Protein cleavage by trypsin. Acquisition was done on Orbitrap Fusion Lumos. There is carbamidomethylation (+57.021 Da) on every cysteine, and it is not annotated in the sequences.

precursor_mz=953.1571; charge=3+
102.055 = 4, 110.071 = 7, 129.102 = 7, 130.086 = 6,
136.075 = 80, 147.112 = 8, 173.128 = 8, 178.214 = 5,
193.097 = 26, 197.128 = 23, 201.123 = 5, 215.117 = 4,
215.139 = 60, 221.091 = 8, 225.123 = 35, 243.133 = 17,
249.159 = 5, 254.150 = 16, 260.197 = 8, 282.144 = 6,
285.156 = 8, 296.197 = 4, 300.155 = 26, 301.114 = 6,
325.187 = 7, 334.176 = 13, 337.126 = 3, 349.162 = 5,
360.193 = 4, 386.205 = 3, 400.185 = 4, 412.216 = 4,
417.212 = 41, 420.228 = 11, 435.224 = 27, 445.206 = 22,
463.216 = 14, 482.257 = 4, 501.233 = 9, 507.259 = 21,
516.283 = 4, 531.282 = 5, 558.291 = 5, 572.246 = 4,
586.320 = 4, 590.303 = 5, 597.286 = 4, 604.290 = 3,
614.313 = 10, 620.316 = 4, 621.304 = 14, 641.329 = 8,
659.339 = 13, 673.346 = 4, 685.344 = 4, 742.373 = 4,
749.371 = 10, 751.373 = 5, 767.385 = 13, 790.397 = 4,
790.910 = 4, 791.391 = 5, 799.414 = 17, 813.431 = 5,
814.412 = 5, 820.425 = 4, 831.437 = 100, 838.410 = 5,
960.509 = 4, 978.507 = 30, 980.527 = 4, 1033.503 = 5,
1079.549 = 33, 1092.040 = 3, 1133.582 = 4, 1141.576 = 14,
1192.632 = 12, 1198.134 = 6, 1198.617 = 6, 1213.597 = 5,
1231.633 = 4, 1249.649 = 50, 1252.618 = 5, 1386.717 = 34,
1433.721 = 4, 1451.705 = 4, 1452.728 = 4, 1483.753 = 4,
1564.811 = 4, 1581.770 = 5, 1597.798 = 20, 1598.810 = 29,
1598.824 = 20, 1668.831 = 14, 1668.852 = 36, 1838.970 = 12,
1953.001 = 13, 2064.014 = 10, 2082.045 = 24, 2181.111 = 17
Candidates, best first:
1) ELGYLTVENGIAPNHGLTFPLNSCLK - almost certain
Calculated mass: 2856.4480 Da
Intensity explained: 77%
Cleavages seen: 21 of 25
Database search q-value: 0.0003
Stretches of unproven order: E1-L2, G10-I11, P13-N14, P20-L21
Ions assigned:
102.055,a1
110.071,Imm-H
129.102,y1-H2O
130.086,y1-NH3
136.075,Imm-Y
147.112,y1
173.128,internal TV-CO
193.097,internal GY-CO
201.123,internal TV
215.139,a2
221.091,internal GY
225.123,b2-H2O
243.133,b2
260.197,y2
282.144,b3-H2O
285.156,internal NGI
300.155,b3
301.114,internal ENG
325.187,internal PLN
334.176,internal LGY
349.162,internal PNH
400.185,internal VENG
412.216,internal PLNS
420.228,y3
435.224,a4
445.206,b4-H2O
463.216,b4
507.259,y4
531.282,y9-H2O++
558.291,b5-H2O
572.246,internal PLNSC
620.316,internal PNHGLT
621.304,y5
659.339,b6-H2O
685.344,y12-NH3++
742.373,y13-NH3++
790.397,y14-H2O++
799.414,y14++
813.431,y7-H2O
814.412,y7-NH3
831.437,y7
960.509,y8-H2O
978.507,y8
1079.549,y9
1141.576,y21++
1192.632,y10
1198.134,y22++
1231.633,y11-H2O
1249.649,y11
1386.717,y12
1483.753,y13-NH3
1597.798,y14
1598.810,y14 isotope
1668.852,y15
1838.970,y17
1953.001,y18
2064.014,y19-H2O
2082.045,y19
2181.111,y20